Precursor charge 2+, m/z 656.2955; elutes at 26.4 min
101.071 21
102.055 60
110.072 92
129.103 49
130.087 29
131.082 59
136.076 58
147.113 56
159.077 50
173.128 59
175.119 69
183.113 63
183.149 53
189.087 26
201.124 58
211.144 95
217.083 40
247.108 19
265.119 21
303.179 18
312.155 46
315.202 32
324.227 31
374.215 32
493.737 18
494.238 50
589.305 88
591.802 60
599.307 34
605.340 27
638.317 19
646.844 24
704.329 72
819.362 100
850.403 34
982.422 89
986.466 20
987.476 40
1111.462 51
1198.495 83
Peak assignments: 101.07: imm(Q), 102.06: imm(E), 136.08: imm(Y), 173.13: a2, 175.12: y1, 183.11: b2-H2O, 189.09: internal SE-CO, 201.12: b2, 217.08: internal SE, 303.18: y2, 312.16: b3-H2O, 374.22: y3, 589.31: y5, 704.33: y6, 819.36: y7, 982.42: y8, 1111.46: y9, 1198.50: y10
Top candidate: ISEYDDSQAQR, probability 99%
Elemental formula: C53H82N16O23
Precursor error: +2.0 ppm
Explained intensity: 53%
Bond coverage: 9 of 10
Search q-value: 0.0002
Residues whose order the peaks leave open: S7-Q8

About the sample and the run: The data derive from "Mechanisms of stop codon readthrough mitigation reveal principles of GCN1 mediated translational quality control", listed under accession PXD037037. The study covers Caenorhabditis elegans and Homo sapiens. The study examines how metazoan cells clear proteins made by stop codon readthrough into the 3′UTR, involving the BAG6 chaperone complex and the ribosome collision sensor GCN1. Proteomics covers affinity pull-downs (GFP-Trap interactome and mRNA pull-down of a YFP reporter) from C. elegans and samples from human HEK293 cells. Peptides were produced with trypsin as the protease. Instrument: Q Exactive HF (fragmentation by HCD).